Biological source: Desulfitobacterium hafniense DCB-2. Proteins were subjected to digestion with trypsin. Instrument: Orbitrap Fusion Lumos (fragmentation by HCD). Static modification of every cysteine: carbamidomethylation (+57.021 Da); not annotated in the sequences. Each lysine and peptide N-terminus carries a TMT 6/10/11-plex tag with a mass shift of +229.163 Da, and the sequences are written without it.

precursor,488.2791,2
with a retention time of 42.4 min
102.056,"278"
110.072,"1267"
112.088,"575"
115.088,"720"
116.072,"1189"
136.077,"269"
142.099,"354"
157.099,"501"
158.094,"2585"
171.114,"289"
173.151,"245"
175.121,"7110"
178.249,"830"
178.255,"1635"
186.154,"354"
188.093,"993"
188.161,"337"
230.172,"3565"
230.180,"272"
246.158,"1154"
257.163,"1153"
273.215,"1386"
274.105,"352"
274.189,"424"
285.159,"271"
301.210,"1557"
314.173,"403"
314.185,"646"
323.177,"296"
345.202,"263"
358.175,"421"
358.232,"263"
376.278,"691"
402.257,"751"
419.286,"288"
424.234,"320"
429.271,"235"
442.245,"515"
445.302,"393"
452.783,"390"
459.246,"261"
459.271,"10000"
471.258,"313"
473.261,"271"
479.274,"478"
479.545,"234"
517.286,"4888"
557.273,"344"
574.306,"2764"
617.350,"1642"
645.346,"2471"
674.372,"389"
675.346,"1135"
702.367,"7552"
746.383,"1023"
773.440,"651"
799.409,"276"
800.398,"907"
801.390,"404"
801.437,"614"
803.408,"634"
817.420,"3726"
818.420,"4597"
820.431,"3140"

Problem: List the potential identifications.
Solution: ATDGAGVR
ID confidence: near certain, 99%

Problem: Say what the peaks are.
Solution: Imm-R-NH3 112.088, int GV 157.099, y1-NH3 158.094, y1 175.121, intact tag 230.172, y2-NH3 257.163, a1 273.215, int TDG 274.105, y2 274.189, int GAGV 285.159, b1 301.210, y3-NH3 314.185, b2 402.257, y5-NH3 442.245, y5 459.271, precursor-H2O++ 479.274, b3 517.286, y6-NH3 557.273, b4 574.306, a5 617.350, b5 645.346, a6 674.372, y7 675.346, b6 702.367, a7 773.440, b7 801.437

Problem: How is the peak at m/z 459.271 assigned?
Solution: You are looking at y5 at m/z 459.271, which corresponds to the last 5 residues (GAGVR), charge 1+.